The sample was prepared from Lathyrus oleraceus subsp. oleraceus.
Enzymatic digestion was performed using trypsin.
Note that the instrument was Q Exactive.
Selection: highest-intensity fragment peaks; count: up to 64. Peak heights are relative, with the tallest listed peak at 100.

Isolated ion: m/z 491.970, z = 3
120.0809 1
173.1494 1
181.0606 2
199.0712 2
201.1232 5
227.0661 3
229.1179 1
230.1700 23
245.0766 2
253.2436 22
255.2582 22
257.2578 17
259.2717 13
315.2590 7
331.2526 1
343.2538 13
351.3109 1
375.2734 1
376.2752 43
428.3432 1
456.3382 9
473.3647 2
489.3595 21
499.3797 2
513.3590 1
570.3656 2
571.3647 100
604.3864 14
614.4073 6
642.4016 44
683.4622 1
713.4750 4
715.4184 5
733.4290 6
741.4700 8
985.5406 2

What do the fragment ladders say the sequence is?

Neutral mass 1472.888 Da (precursor m/z 491.970, 3+).

We read the y series from the C-terminus, starting from water plus a proton (19.018):
y1 376.2752: +357.2574 = K(+229.16)
y2 489.3595: +113.0843 = L/I
y3 604.3864: +115.0269 = D
y4 733.4290: +129.0426 = E
Delta mass, final y ion to intact peptide (MH+): 740.47 = an open gap

b ions in order from the N-terminus, measured from a proton (1.007):
b1 343.2538: +342.2465 = L/I with the terminal +229.16
b2 456.3382: +113.0844 = L/I
b3 571.3647: +115.0265 = D
b4 642.4016: +71.0369 = A
b5 741.4700: +99.0684 = V
b7 985.5406: +244.0706 = possibly D + E, or M(+15.99) + P (order not shown)
Spacing between the final b ion and MH+ minus water: 470.34 = possibly K(+229.16) + L/I (order not shown)

Answer: the peptide is [TMT6plex]-LLDAVEDLK[TMT6plex], with calculated mass 1472.886 Da. The masses do not tell L from I, so that choice is not read from the ladders.

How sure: 99%
What each peak is: y1 = 376.2752; y2 = 489.3595; y3 = 604.3864; y4 = 733.4290; b1 = 343.2538; b2 = 456.3382; b3 = 571.3647; b4 = 642.4016; b5 = 741.4700; b7 = 985.5406; y4-H2O = 715.4184; a1 = 315.2590; a2 = 428.3432; a4 = 614.4073; a5 = 713.4750; internal-LD-CO = 201.1232; internal-ED-H2O = 227.0661; internal-LD = 229.1179; internal-ED = 245.0766; intact tag = 230.1700